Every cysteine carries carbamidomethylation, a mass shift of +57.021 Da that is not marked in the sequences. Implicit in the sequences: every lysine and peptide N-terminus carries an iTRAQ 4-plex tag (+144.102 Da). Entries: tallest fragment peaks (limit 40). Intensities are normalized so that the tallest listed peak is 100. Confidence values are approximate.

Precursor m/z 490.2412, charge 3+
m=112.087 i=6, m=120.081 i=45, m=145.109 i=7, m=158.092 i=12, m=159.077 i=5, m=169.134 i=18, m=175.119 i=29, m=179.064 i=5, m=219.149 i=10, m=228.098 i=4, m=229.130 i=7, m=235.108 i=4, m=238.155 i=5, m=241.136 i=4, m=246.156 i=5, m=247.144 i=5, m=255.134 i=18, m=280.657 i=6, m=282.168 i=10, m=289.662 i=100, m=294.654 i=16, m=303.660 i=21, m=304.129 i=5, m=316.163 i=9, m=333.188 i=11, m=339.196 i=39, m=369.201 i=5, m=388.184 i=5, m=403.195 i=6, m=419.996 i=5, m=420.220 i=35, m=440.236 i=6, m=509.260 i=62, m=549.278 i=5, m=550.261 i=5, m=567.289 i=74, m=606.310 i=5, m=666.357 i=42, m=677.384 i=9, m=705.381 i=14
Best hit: HSAS(ph)PVVFSSAR, very strong
Formula: C58[13C]3H98N18[15N]O21P
Theoretical neutral mass: 1467.6993 Da
Error: +1.7 ppm
Cleavages seen: 9 of 11
Protein: Signal-induced proliferation-associated 1-like protein 1 (Sipa1l1, Q8C0T5)
Protein positions: 1409-1420
Marked peaks:
112.087	immonium R-NH3
120.081	immonium F
145.109	intact tag
158.092	y1-NH3
159.077	internal SA
175.119	y1
219.149	internal VF-CO
229.130	y2-NH3
235.108	internal FS
246.156	y2
247.144	internal VF
255.134	b4-H3PO4²⁺
282.168	b1
303.660	b5-H3PO4²⁺
316.163	y3-NH3
333.188	y3
369.201	b2
403.195	y4-NH3
420.220	y4
440.236	b3
509.260	b4-H3PO4
549.278	y5-H2O
550.261	y5-NH3
567.289	y5
606.310	b5-H3PO4
666.357	y6
705.381	b6-H3PO4

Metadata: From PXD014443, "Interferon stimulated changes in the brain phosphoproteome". Taxonomy: Mus musculus. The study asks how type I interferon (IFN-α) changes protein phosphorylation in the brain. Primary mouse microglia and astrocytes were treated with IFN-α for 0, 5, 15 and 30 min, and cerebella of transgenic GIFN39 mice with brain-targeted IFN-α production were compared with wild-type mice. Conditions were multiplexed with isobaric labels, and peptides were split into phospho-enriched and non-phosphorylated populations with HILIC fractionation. The sample: material: primary astrocytes; extract: singly phosphorylated peptides; fraction: 2. Digested with trypsin. Mass spectrometer used: Q Exactive.